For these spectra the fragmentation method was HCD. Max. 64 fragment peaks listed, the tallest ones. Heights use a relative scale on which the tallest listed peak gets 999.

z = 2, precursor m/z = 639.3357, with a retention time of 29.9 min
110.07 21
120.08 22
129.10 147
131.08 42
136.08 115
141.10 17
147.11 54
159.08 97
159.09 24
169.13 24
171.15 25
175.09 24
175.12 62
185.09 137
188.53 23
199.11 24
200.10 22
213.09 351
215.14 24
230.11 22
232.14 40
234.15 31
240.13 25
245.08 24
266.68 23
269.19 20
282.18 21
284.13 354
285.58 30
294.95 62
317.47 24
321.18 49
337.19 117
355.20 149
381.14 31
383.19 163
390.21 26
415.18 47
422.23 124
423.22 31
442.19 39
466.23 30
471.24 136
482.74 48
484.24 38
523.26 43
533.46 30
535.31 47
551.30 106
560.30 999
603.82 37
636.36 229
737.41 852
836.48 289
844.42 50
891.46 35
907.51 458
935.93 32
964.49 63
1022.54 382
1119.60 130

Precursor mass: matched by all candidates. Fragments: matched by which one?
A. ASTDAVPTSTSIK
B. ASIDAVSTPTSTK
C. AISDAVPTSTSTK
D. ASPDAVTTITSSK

Pick D, ASPDAVTTITSSK.

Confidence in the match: near certain, 99%
Peaks accounted for: 147.11 (y1+), 234.15 (y2+), 321.18 (y3+), 422.23 (y4+), 535.31 (y5+), 636.36 (y6+), 737.41 (y7+), 836.48 (y8+), 907.51 (y9+), 1022.54 (y10+), 1119.60 (y11+), 560.30 (y11++), 603.82 (y12++), 159.08 (b2+), 442.19 (b5+), 129.10 (y1-H2O+), 551.30 (y11-H2O++), 523.26 (b6-H2O+), 131.08 (a2+), 185.09 (int SP), 213.09 (int PD), 215.14 (int TI), 284.13 (int PDA), 383.19 (int PDAV), 484.24 (int PDAVT)